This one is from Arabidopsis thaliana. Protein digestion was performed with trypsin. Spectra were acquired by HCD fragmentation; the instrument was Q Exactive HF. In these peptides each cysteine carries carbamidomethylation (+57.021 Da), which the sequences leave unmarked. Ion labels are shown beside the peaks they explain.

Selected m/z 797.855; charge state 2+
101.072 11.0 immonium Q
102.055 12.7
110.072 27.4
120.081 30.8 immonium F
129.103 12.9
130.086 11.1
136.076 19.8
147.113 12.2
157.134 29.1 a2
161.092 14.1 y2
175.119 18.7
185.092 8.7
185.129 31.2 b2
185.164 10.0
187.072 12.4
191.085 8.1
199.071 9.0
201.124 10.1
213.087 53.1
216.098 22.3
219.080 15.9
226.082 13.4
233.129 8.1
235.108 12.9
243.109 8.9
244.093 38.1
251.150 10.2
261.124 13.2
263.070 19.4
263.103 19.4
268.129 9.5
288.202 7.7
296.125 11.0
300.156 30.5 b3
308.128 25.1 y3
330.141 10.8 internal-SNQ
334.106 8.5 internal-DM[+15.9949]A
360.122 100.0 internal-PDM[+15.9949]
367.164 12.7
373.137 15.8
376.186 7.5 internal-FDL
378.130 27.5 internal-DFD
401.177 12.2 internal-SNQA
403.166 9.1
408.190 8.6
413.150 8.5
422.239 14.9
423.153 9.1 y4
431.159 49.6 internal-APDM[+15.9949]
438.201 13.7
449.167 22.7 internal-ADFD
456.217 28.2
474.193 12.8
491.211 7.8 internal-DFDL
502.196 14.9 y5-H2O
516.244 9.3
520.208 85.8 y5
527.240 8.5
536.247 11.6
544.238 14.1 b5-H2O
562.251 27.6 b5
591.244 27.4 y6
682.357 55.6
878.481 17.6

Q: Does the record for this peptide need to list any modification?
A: Yes, the peptide carries oxidation on M13.

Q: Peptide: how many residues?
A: A total of 15 residues.

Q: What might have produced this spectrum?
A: IADFDLSNQAPDM[+15.9949]AA
Conf.: 99%

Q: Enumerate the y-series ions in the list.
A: y2, y3, y4, y5 and y6.

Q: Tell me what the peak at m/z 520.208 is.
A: The ion y5 gives the peak at m/z 520.208; it corresponds to the last 5 residues (PDMAA), charge 1+.

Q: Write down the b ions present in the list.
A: b2, b3 and b5.